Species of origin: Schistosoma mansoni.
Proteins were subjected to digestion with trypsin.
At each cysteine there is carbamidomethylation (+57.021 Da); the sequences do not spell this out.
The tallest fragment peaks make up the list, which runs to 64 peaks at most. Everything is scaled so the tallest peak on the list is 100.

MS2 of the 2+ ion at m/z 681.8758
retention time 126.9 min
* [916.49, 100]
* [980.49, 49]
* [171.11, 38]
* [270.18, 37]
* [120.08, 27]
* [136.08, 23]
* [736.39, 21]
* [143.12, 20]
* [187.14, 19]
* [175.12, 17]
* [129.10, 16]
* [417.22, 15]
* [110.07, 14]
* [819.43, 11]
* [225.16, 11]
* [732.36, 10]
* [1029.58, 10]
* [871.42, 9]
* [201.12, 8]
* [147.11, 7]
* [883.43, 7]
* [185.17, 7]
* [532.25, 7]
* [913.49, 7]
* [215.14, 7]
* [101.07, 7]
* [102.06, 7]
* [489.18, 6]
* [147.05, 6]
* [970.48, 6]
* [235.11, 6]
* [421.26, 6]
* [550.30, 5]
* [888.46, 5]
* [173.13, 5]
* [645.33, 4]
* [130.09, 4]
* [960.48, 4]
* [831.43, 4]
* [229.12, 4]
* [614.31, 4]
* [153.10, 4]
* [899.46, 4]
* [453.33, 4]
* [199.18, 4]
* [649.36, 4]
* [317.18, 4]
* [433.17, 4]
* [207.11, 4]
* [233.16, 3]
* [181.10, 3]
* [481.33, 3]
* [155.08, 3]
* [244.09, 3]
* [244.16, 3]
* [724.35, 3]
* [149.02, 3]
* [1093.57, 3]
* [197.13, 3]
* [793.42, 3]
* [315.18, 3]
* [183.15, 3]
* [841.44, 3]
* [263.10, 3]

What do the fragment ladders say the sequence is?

A precursor at m/z 681.8758 with charge 2+ means a neutral mass of 1361.737 Da.

The y series is read from the C-terminus and starts from water plus a proton (19.018):
y1 175.12: +156.10 = R
y3 421.26: +246.14 = a mass that would fit F + V
y4 550.30: +129.04 = E
y5 649.36: +99.06 = V
y6 736.39: +87.03 = S
y7 883.43: +147.04 = M(+15.99)
y8 980.49: +97.06 = P
y9 1093.57: +113.08 = L/I
Interval from the last y ion to the full peptide (MH+): 269.17 = a mass that would fit L/I + R

b series, reading in from the N-terminus, initial value a proton (1.007):
b2 171.11: +170.10 = a mass that would fit A + V, or G + L/I
b3 270.18: +99.07 = V

The steps fix [gap 170.10]VLPM[Oxidation]SVE[gap 246.14]R, where a mass stands for residues that they leave open. L stands for leucine or isoleucine, which have the same mass.

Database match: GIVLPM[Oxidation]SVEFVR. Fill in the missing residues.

170.10 = GI (calculated 170.106)
246.14 = FV (calculated 246.137)
The peptide's calculated mass is 1361.738 Da.

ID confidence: confident
Ions assigned: [(175.12, "y1"), (421.26, "y3"), (550.30, "y4"), (649.36, "y5"), (736.39, "y6"), (883.43, "y7"), (980.49, "y8"), (1093.57, "y9"), (171.11, "b2"), (270.18, "b3"), (819.43, "y7-CH4SO"), (916.49, "y8-CH4SO"), (1029.58, "y9-CH4SO"), (153.10, "b2-H2O"), (143.12, "a2"), (102.06, "E immonium"), (120.08, "F immonium")]
Looks chimeric with: KLEQDINELEVSLDGANR (3+), giving y4 417.22, y5 532.25, b5 614.31, y6 645.33, y7 732.36, y8 831.43, b7 841.44, y9 960.48, b8 970.48